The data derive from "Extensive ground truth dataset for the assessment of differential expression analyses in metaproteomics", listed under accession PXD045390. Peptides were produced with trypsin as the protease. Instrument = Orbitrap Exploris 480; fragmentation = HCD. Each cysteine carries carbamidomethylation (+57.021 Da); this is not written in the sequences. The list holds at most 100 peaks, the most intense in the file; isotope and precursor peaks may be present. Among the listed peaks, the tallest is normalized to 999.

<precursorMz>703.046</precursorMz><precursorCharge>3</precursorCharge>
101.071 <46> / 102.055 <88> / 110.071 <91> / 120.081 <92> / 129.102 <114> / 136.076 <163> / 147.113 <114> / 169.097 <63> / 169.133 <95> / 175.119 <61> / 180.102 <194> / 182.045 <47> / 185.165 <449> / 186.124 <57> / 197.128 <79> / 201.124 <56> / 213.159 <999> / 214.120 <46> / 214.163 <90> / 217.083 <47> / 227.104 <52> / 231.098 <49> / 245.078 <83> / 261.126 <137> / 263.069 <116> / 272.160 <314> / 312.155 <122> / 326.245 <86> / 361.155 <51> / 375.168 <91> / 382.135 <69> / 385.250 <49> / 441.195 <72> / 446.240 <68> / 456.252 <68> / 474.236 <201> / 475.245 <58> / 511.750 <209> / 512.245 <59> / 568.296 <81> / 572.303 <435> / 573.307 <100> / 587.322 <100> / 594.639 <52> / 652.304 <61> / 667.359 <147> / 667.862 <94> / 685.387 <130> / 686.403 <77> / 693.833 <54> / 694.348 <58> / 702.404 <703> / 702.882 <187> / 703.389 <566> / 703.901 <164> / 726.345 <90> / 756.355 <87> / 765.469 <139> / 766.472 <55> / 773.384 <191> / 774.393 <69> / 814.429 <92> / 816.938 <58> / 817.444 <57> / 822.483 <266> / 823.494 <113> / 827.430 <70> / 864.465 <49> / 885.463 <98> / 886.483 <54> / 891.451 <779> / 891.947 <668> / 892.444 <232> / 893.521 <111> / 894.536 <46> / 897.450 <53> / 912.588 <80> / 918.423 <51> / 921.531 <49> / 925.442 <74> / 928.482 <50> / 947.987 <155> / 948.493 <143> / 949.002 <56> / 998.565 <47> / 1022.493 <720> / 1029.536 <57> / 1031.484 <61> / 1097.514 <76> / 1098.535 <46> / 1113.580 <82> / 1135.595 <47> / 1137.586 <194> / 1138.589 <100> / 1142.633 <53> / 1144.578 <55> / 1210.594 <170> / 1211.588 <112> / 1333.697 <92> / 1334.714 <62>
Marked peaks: 102.055 (imm(E)) | 129.102 (y1-H2O) | 147.113 (y1) | 185.165 (a2) | 213.159 (b2) | 214.163 (b2 13C) | 326.245 (b3) | 572.303 (y5) | 573.307 (y5 13C) | 594.639 (y16 3+) | 685.387 (y6) | 814.429 (y7) | 816.938 (b15 2+) | 817.444 (b15 2+ 13C) | 885.463 (y8) | 891.451 (y16 2+) | 891.947 (y16 2+ 13C) | 892.444 (y16 2+ 13C2) | 947.987 (y17 2+) | 948.493 (y17 2+ 13C) | 949.002 (y17 2+ 13C2) | 998.565 (y9) | 1113.580 (y10)
Proposed sequence: VLIPEENAKDLAEIPDNVK
Conf.: confident
Mods: none
Molecular formula: C93H155N23O32
Share of listed intensity explained: 37%
Cleavages seen: 10 of 18
Order not shown by the fragments: V1-L2, P4-K9, D16-V18
Further peaks fit a co-eluting peptide: IM(+15.99)NVIGEPVDEAGPLVTAHK/3 at m/z 702.70, with 261.126 (b2) | 375.168 (b3) | 474.236 (b4) | 587.322 (b5) | 773.384 (b7) | 822.483 (y8) | 893.521 (y9) | 1137.586 (y11)